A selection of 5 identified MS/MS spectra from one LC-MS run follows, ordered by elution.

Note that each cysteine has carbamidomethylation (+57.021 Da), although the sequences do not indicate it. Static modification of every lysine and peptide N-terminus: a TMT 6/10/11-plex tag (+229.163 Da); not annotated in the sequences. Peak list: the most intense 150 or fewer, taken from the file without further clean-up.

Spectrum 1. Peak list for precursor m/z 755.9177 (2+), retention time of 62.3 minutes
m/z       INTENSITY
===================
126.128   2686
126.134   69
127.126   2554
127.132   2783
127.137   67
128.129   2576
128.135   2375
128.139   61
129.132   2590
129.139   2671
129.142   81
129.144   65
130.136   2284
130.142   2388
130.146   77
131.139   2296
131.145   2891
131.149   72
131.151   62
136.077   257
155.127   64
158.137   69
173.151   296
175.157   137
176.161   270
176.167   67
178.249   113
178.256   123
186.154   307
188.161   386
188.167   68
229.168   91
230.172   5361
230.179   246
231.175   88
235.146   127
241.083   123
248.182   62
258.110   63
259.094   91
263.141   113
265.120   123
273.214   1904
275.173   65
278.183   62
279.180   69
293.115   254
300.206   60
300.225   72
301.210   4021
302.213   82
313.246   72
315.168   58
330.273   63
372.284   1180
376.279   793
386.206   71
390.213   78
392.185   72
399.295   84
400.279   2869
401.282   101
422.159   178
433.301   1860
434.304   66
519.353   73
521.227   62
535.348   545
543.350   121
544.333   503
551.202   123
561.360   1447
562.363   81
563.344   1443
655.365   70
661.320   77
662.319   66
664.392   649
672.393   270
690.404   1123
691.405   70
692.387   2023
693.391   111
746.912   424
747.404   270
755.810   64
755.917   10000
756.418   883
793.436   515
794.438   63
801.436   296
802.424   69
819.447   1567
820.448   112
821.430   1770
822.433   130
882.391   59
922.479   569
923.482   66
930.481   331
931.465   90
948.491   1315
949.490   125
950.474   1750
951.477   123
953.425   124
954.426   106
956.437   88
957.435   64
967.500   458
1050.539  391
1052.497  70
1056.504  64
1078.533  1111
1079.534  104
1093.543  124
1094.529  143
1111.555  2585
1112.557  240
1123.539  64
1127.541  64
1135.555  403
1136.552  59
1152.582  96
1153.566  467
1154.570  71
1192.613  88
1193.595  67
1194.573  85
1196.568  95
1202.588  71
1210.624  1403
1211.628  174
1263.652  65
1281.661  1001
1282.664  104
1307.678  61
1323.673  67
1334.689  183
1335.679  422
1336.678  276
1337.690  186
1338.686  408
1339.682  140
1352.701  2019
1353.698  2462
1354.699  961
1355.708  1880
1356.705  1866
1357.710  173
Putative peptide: AVYEEEQGK, 99%
Theoretical neutral mass: 1509.8081 Da
Error: +8.5 ppm
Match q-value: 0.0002
Protein's organism: Desulfitobacterium hafniense
Precursor neutral mass: 1509.821 Da
Interpreted peaks: tag reporter = 126.128, tag reporter = 126.134, tag reporter = 127.126, tag reporter = 127.132, tag reporter = 127.137, tag reporter = 128.129, tag reporter = 128.135, tag reporter = 128.139, tag reporter = 129.132, tag reporter = 129.139, tag reporter = 129.142, tag reporter = 129.144, tag reporter = 130.136, tag reporter = 130.142, tag reporter = 130.146, tag reporter = 131.139, tag reporter = 131.145, tag reporter = 131.149, tag reporter = 131.151, imm(Y) = 136.077, whole tag = 230.172, whole tag isotope = 231.175, int(VY-CO) = 235.146, int(EE-H2O) = 241.083, int(EQ) = 258.110, int(EE) = 259.094, int(VY) = 263.141, int(YE-CO) = 265.120, a_1 = 273.214, int(YE) = 293.115, b_1 = 301.210, b_1 isotope = 302.213, a_2 = 372.284, y_1 = 376.279, int(VYE) = 392.185, b_2 = 400.279, b_2 isotope = 401.282, int(YEE) = 422.159, y_2 = 433.301, y_2 isotope = 434.304, int(VYEE) = 521.227, a_3 = 535.348, y_3-H2O = 543.350, y_3-NH3 = 544.333, int(YEEE) = 551.202, y_3 = 561.360, y_3 isotope = 562.363, b_3 = 563.344, a_4 = 664.392, y_4-H2O = 672.393, y_4 = 690.404, y_4 isotope = 691.405, b_4 = 692.387, b_4 isotope = 693.391, precursor-H2O^2+ = 746.912, precursor-NH3^2+ = 747.404, precursor^2+ = 755.917, precursor^2+ isotope = 756.418, a_5 = 793.436, a_5 isotope = 794.438, y_5-H2O = 801.436, y_5-NH3 = 802.424, y_5 = 819.447, y_5 isotope = 820.448, b_5 = 821.430, b_5 isotope = 822.433, a_6 = 922.479, a_6 isotope = 923.482, y_6-H2O = 930.481, y_6-NH3 = 931.465, y_6 = 948.491, y_6 isotope = 949.490, b_6 = 950.474, b_6 isotope = 951.477, a_7 = 1050.539, b_7 = 1078.533, b_7 isotope = 1079.534, y_7-H2O = 1093.543, y_7-NH3 = 1094.529, y_7 = 1111.555, y_7 isotope = 1112.557, b_8 = 1135.555, b_8 isotope = 1136.552, y_8-H2O = 1192.613, y_8-NH3 = 1193.595, y_8 = 1210.624, y_8 isotope = 1211.628

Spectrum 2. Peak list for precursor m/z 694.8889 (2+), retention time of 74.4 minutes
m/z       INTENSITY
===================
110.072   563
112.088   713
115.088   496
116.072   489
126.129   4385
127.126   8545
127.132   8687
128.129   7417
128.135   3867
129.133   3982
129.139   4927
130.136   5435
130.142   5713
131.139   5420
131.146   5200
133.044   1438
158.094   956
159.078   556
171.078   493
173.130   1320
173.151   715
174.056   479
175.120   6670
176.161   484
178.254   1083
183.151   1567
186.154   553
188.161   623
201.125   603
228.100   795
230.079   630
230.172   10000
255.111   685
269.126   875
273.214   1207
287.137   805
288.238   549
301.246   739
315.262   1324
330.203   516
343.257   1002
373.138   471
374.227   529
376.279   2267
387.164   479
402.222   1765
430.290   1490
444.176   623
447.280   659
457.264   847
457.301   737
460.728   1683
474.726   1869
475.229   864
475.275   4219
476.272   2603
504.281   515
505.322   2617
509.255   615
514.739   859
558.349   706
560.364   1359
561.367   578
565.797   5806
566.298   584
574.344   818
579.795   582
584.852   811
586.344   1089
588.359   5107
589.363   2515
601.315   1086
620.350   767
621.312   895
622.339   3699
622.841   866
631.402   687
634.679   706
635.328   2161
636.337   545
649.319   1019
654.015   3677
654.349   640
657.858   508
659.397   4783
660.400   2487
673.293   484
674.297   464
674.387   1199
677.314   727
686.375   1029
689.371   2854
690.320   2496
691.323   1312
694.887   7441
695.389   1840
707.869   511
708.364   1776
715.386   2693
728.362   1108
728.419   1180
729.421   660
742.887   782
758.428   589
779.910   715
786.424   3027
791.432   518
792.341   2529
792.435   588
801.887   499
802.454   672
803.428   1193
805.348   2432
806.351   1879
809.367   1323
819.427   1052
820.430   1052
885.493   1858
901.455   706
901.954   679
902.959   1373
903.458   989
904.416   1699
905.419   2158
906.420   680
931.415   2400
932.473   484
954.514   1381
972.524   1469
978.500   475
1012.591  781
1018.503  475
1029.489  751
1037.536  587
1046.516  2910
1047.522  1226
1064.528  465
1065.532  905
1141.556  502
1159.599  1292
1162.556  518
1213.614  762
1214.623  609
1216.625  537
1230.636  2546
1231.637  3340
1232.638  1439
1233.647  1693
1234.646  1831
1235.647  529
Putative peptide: LNEEAVSIER, 99%
Theoretical neutral mass: 1387.7510 Da
Error: +8.8 ppm
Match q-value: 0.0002
Protein's organism: Desulfitobacterium hafniense
Precursor neutral mass: 1387.763 Da
Interpreted peaks: imm(R-NH3) = 112.088, tag reporter = 126.129, tag reporter = 127.126, tag reporter = 127.132, tag reporter = 128.129, tag reporter = 128.135, tag reporter = 129.133, tag reporter = 129.139, tag reporter = 130.136, tag reporter = 130.142, tag reporter = 131.139, tag reporter = 131.146, y_1-NH3 = 158.094, y_1 = 175.120, whole tag = 230.172, y_2-NH3 = 287.137, a_1 = 315.262, b_1 = 343.257, int(NEE) = 373.138, y_7^2+ = 402.222, int(NEEA) = 444.176, b_2 = 457.301, y_4 = 504.281, a_3 = 558.349, b_3 = 586.344, y_6 = 674.387, precursor-NH3^2+ = 686.375, precursor^2+ = 694.887, precursor^2+ isotope = 695.389, b_4 = 715.386, a_5 = 758.428, b_5 = 786.424, y_7 = 803.428, b_6 = 885.493, y_8 = 932.473, b_7-H2O = 954.514, b_7 = 972.524, y_9-NH3 = 1029.489, y_9 = 1046.516, y_9 isotope = 1047.522

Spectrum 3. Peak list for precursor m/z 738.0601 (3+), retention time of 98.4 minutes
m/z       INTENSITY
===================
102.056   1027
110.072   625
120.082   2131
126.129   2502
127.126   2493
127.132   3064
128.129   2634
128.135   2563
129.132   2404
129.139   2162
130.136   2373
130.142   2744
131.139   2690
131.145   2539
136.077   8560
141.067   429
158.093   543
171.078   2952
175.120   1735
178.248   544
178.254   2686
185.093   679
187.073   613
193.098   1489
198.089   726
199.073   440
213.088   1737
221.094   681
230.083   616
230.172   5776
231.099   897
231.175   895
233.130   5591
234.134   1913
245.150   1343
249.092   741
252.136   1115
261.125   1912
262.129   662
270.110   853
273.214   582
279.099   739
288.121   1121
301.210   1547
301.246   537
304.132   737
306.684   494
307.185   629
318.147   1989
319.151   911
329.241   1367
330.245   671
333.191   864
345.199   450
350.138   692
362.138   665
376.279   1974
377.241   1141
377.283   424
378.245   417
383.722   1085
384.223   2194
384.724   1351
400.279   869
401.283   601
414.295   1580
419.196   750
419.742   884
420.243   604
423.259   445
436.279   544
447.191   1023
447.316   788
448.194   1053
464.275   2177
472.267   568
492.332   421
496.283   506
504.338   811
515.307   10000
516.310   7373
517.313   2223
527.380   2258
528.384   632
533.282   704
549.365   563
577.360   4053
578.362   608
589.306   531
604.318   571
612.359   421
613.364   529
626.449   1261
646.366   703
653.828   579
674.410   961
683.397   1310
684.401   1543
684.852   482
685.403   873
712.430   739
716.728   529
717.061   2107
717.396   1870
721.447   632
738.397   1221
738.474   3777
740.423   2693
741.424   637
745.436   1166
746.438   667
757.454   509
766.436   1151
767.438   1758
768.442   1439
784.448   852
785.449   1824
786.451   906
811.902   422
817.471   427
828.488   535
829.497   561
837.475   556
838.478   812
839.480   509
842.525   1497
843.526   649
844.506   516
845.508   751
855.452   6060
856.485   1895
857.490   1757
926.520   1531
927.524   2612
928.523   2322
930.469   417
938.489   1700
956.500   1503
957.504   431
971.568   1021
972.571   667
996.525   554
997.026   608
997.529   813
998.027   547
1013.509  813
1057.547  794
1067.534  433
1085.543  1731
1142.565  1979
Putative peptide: ALIVTDEFM[+15.9949]ETIDRSAR, 90%
Theoretical neutral mass: 2211.1408 Da
Error: +8.0 ppm
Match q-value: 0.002
Protein's organism: Desulfitobacterium hafniense
Precursor neutral mass: 2211.158 Da
Interpreted peaks: imm(E) = 102.056, imm(F) = 120.082, tag reporter = 126.129, tag reporter = 127.126, tag reporter = 127.132, tag reporter = 128.129, tag reporter = 128.135, tag reporter = 129.132, tag reporter = 129.139, tag reporter = 130.136, tag reporter = 130.142, tag reporter = 131.139, tag reporter = 131.145, y_1-NH3 = 158.093, y_1 = 175.120, whole tag = 230.172, whole tag isotope = 231.175, y_4^2+ = 245.150, a_1 = 273.214, b_1 = 301.210, y_3 = 333.191, b_2 = 414.295, y_4-NH3 = 472.267, b_3 = 527.380, b_3 isotope = 528.384, y_5 = 604.318, b_4 = 626.449, precursor-CH4SO^3+ = 716.728, b_6 = 842.525, b_6 isotope = 843.526, y_8-NH3 = 930.469, b_7 = 971.568, b_7 isotope = 972.571

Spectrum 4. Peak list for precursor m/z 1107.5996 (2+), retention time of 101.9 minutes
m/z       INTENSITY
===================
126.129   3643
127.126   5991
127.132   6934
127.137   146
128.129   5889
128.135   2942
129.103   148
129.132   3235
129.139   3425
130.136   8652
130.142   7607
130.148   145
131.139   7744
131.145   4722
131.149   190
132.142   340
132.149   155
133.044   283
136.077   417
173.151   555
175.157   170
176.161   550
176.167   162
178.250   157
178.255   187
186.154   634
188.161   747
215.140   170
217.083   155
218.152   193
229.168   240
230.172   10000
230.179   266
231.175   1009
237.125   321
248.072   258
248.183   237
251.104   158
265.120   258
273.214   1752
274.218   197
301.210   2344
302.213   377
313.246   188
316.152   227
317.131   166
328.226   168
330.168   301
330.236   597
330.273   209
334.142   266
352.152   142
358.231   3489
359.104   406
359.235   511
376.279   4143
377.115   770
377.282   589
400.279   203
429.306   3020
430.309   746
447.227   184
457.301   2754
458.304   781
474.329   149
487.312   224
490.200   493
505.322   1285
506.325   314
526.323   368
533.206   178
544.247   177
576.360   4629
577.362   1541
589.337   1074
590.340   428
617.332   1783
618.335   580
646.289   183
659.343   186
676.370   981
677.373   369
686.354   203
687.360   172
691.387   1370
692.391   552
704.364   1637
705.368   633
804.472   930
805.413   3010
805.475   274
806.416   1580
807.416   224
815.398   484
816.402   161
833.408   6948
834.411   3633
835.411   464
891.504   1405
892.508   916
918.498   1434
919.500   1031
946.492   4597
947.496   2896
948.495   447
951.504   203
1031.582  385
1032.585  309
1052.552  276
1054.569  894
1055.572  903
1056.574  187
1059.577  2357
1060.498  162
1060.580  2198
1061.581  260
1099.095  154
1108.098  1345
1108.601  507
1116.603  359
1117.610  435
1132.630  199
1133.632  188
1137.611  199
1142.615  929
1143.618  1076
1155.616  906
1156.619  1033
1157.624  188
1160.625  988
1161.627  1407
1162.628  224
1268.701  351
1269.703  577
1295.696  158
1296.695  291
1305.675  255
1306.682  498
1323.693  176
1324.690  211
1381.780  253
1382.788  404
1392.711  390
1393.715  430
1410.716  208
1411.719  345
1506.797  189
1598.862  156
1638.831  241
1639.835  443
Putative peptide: AGVCSELLTYSIDAEK, 99%
Theoretical neutral mass: 2213.1655 Da
Error: +8.6 ppm
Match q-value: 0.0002
Protein's organism: Desulfitobacterium hafniense
Precursor neutral mass: 2213.185 Da
Interpreted peaks: tag reporter = 126.129, tag reporter = 127.126, tag reporter = 127.132, tag reporter = 127.137, tag reporter = 128.129, tag reporter = 128.135, tag reporter = 129.132, tag reporter = 129.139, tag reporter = 130.136, tag reporter = 130.142, tag reporter = 130.148, tag reporter = 131.139, tag reporter = 131.145, tag reporter = 131.149, tag reporter isotope = 132.142, tag reporter isotope = 132.149, imm(C(cam)) = 133.044, imm(Y) = 136.077, int(LT) = 215.140, int(SE) = 217.083, whole tag = 230.172, whole tag isotope = 231.175, int(TY-CO) = 237.125, int(CS) = 248.072, int(YS) = 251.104, int(TY) = 265.120, a_1 = 273.214, a_1 isotope = 274.218, b_1 = 301.210, b_1 isotope = 302.213, int(SID) = 316.152, int(GVC) = 317.131, int(LLT) = 328.226, int(SEL) = 330.168, a_2 = 330.236, int(TYS-H2O) = 334.142, int(TYS) = 352.152, b_2 = 358.231, int(CSE-H2O) = 359.104, b_2 isotope = 359.235, y_1 = 376.279, int(CSE) = 377.115, y_1 isotope = 377.282, a_3 = 429.306, a_3 isotope = 430.309, b_3 = 457.301, b_3 isotope = 458.304, y_2-H2O = 487.312, int(CSEL) = 490.200, y_2 = 505.322, y_2 isotope = 506.325, y_3 = 576.360, y_3 isotope = 577.362, a_4 = 589.337, a_4 isotope = 590.340, b_4 = 617.332, b_4 isotope = 618.335, a_5 = 676.370, a_5 isotope = 677.373, b_5-H2O = 686.354, b_5-H2O isotope = 687.360, y_4 = 691.387, y_4 isotope = 692.391, b_5 = 704.364, b_5 isotope = 705.368, y_5 = 804.472, a_6 = 805.413, y_5 isotope = 805.475, a_6 isotope = 806.416, a_6 2nd isotope = 807.416, b_6-H2O = 815.398, b_6-H2O isotope = 816.402, b_6 = 833.408, b_6 isotope = 834.411, b_6 2nd isotope = 835.411, y_6 = 891.504, y_6 isotope = 892.508, a_7 = 918.498, a_7 isotope = 919.500, b_7 = 946.492, b_7 isotope = 947.496, b_7 2nd isotope = 948.495, a_8 = 1031.582, a_8 isotope = 1032.585, y_7 = 1054.569, y_7 isotope = 1055.572, y_7 2nd isotope = 1056.574, b_8 = 1059.577, b_8 isotope = 1060.580, b_8 2nd isotope = 1061.581, a_9 = 1132.630, a_9 isotope = 1133.632, y_8-H2O = 1137.611, b_9-H2O = 1142.615, b_9-H2O isotope = 1143.618, y_8 = 1155.616, y_8 isotope = 1156.619, y_8 2nd isotope = 1157.624, b_9 = 1160.625, b_9 isotope = 1161.627, b_9 2nd isotope = 1162.628, y_9 = 1268.701, a_10 = 1295.696, b_10-H2O = 1305.675, b_10 = 1323.693, b_10 isotope = 1324.690, y_10 = 1381.780, y_10 isotope = 1382.788, b_11-H2O = 1392.711, b_11-H2O isotope = 1393.715, b_11 = 1410.716, b_11 isotope = 1411.719, b_13 = 1638.831, b_13 isotope = 1639.835

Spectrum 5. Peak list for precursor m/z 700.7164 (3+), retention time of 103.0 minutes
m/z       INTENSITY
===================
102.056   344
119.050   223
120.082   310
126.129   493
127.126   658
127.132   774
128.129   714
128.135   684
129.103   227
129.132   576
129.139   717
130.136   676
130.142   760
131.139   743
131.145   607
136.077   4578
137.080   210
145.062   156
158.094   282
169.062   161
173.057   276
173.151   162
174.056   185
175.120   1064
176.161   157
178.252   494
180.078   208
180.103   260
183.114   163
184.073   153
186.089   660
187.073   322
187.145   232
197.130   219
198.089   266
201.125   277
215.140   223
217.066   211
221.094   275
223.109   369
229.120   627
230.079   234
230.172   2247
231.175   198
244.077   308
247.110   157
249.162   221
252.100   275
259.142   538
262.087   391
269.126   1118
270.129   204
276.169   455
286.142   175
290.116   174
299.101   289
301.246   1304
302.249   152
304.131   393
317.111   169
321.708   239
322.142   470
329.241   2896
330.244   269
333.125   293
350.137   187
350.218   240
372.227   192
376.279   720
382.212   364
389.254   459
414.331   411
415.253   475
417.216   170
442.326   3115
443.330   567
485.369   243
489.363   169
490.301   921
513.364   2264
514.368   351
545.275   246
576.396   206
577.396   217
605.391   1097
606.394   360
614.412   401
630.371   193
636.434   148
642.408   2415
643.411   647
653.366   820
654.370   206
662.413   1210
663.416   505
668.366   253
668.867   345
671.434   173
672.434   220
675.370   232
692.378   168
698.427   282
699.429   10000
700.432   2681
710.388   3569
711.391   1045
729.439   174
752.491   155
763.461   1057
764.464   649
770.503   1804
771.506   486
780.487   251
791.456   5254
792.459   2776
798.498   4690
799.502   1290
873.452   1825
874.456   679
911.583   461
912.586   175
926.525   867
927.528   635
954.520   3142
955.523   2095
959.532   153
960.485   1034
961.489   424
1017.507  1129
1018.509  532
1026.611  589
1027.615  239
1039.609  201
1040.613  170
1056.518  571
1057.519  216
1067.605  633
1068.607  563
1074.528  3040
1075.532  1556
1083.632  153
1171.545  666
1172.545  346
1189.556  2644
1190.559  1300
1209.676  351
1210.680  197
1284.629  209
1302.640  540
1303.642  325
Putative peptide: VLAEGVLDGGSYGYTLTR, 99%
Theoretical neutral mass: 2099.1102 Da
Error: +8.2 ppm
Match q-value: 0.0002
Protein's organism: Desulfitobacterium hafniense
Precursor neutral mass: 2099.127 Da
Interpreted peaks: imm(E) = 102.056, tag reporter = 126.129, tag reporter = 127.126, tag reporter = 127.132, tag reporter = 128.129, tag reporter = 128.135, tag reporter = 129.132, tag reporter = 129.139, tag reporter = 130.136, tag reporter = 130.142, tag reporter = 131.139, tag reporter = 131.145, imm(Y) = 136.077, imm(Y) isotope = 137.080, int(GS) = 145.062, y_1-NH3 = 158.094, int(EG-H2O) = 169.062, int(DG) = 173.057, y_1 = 175.120, int(EG) = 187.073, int(TL-CO) = 187.145, int(TL-H2O) = 197.130, int(LD-CO) = 201.125, int(TL) = 215.140, int(YG) = 221.094, int(LD) = 229.120, int(DGG) = 230.079, whole tag = 230.172, whole tag isotope = 231.175, y_2-NH3 = 259.142, y_2 = 276.169, int(EGV) = 286.142, a_1 = 301.246, a_1 isotope = 302.249, int(GYT-H2O) = 304.131, int(DGGS) = 317.111, int(GYT) = 322.142, b_1 = 329.241, b_1 isotope = 330.244, y_3-NH3 = 372.227, y_3 = 389.254, a_2 = 414.331, b_2 = 442.326, b_2 isotope = 443.330, a_3 = 485.369, y_4 = 490.301, b_3 = 513.364, b_3 isotope = 514.368, a_4 = 614.412, b_4 = 642.408, b_4 isotope = 643.411, y_5 = 653.366, y_5 isotope = 654.370, y_6-H2O = 692.378, y_6 = 710.388, y_6 isotope = 711.391, a_6 = 770.503, a_6 isotope = 771.506, b_6-H2O = 780.487, b_6 = 798.498, b_6 isotope = 799.502, y_7 = 873.452, y_7 isotope = 874.456, b_7 = 911.583, b_7 isotope = 912.586, y_8 = 960.485, y_8 isotope = 961.489, y_9 = 1017.507, y_9 isotope = 1018.509, b_8 = 1026.611, b_8 isotope = 1027.615, y_10-H2O = 1056.518, y_10-H2O isotope = 1057.519, y_10 = 1074.528, y_10 isotope = 1075.532, b_9 = 1083.632, y_11-H2O = 1171.545, y_11-H2O isotope = 1172.545, y_11 = 1189.556, y_11 isotope = 1190.559, b_11-H2O = 1209.676, b_11-H2O isotope = 1210.680, y_12-H2O = 1284.629, y_12 = 1302.640, y_12 isotope = 1303.642

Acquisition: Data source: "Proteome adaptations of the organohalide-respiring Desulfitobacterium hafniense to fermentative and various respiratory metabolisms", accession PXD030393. The sample is from Desulfitobacterium hafniense DCB-2. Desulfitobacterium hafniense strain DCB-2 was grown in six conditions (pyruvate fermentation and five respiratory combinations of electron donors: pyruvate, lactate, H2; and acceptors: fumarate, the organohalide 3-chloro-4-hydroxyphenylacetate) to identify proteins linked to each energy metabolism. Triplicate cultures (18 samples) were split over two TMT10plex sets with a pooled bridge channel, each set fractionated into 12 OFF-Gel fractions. The sample: strain: DCB-2; material: cells; extract: OFF-Gel peptide fraction; fraction: 01. Peptides were generated by digestion with trypsin. Peptides were fragmented with HCD and the spectra were recorded on Orbitrap Fusion Lumos.